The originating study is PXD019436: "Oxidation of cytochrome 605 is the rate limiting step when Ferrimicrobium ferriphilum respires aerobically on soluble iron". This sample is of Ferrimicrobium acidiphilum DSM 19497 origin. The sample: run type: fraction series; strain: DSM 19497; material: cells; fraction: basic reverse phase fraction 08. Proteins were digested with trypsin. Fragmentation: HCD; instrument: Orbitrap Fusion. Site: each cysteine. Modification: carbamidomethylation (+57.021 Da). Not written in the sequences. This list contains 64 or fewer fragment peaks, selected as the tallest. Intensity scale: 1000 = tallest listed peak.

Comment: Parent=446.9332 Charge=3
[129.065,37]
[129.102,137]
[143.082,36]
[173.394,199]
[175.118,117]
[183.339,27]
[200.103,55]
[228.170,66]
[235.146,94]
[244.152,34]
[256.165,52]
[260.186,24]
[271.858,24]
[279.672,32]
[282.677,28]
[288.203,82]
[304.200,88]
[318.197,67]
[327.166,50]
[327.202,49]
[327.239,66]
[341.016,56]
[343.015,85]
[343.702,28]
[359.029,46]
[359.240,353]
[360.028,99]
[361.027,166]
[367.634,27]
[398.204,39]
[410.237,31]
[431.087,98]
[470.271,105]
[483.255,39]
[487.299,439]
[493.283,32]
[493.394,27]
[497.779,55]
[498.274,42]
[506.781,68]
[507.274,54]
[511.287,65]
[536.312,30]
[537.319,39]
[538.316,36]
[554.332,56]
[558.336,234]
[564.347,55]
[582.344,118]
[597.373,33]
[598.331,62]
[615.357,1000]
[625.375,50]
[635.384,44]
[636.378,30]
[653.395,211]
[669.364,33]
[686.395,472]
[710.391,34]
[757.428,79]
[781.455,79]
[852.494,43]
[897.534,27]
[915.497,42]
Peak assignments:
129.065  AG internal
143.082  AA internal
175.118  y1
200.103  AQ internal
228.170  b2
244.152  y4 2+
279.672  y5 2+
282.677  b6-H2O 2+
288.203  y2
318.197  b7-H2O 2+
327.166  PGTA internal
327.202  b7 2+
327.239  b3
343.702  y7 2+
359.240  y3
398.204  PGTAA internal
470.271  y4-NH3
487.299  y4
497.779  y11-H2O 2+
506.781  y11 2+
558.336  y5
564.347  b6-H2O
598.331  y6-NH3
615.357  y6
635.384  b7-H2O
636.378  b7-NH3
653.395  b7
669.364  y7-NH3
686.395  y7
757.428  y8
781.455  b9
852.494  b10
915.497  y10
Rank 1: VKVPGTAAGAQAIR 99%
Elemental formula: C58H103N19O17
Calculated mass: 1337.7779 Da
Intensity explained: 68%